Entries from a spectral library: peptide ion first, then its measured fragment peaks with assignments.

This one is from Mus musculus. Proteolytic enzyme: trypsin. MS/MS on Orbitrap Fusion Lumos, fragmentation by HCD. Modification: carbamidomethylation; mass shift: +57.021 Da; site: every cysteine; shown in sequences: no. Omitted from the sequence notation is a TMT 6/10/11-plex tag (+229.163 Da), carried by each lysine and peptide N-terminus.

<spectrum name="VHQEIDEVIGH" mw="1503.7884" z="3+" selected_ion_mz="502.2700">
<mz>101.071 110.071 156.077 167.093 175.119 178.307 183.149 195.088 197.128 201.123 213.098 215.139 219.655 229.118 230.170 233.652 241.082 242.165 245.077 248.180 258.108 283.684 297.681 301.243 302.150 326.182 329.238 339.692 343.254 344.145 345.197 348.205 353.689 358.160 362.203 376.275 380.242 404.748 418.745 425.250 438.302 458.740 466.297 467.745 468.208 476.258 516.261 532.266 540.780 579.288 594.356 601.351 647.318 661.316 669.318 692.371 695.403 723.398 749.467 793.420 847.522 906.505 951.510 1080.552</mz>
<rel_int>5 17 72 7 6 6 21 18 5 4 86 7 29 9 42 18 6 35 25 14 7 15 50 25 5 24 66 16 5 9 5 17 13 10 58 16 5 10 5 6 21 5 100 18 5 41 5 9 18 7 15 4 5 7 8 8 6 23 5 30 7 9 11 9</rel_int>
<label>"imm(Q)" "imm(H)" "y1" "" "" "" "" "y2-H2O" "" "int. ID-CO" "y2" "" "" "int. ID" "tag ion" "b2(2+)" "" "" "int. DE" "" "int. QE" "" "b3(2+)" "a1" "" "y3" "b1" "" "" "int. DEV" "" "" "b4-NH3(2+)" "int. EID" "b4(2+)" "" "" "" "b5(2+)" "y4" "a2" "" "b2" "b6-NH3(2+)" "" "b6(2+)" "" "b7-NH3(2+)" "b7(2+)" "" "b3" "" "" "" "y6" "" "a4" "b4" "" "" "" "" "b6" "b7"</label>
</spectrum>
Certainty: 99%